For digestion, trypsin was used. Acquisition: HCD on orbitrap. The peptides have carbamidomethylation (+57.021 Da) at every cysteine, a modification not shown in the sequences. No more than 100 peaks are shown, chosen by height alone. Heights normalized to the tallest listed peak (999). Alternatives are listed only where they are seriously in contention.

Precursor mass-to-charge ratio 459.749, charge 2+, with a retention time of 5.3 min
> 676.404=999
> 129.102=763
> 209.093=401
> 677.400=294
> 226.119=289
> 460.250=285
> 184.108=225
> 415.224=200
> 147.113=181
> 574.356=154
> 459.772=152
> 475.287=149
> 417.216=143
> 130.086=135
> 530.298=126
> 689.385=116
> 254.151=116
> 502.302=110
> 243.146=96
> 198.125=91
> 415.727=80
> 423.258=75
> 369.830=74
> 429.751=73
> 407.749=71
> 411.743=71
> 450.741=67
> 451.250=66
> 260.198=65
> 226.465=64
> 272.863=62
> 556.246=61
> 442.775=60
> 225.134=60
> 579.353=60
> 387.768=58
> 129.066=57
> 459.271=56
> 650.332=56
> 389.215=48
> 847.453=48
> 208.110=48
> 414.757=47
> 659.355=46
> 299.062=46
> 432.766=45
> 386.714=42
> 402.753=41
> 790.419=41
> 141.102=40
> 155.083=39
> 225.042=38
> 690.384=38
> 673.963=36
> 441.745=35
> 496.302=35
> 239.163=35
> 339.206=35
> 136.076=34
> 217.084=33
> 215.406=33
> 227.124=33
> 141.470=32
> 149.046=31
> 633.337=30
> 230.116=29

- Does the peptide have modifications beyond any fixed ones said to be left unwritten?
  Modifications to report: none.

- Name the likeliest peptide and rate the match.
  AGTDVAASVK (99%)

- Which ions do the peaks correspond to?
  147.113	y1
475.287	y5
574.356	y6
689.385	y7
790.419	y8
847.453	y9
129.066	b2
230.116	b3
129.102	y1-H2O
130.086	y1-NH3
386.714	y8-H2O^2+
415.224	y9-H2O^2+
450.741	p-H2O^2+
415.727	y9-H2O^2+ isotope
690.384	y7 isotope

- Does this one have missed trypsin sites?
  It has none.

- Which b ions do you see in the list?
  b2 and b3.

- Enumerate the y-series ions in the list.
  y1, y5, y6, y7, y8 and y9.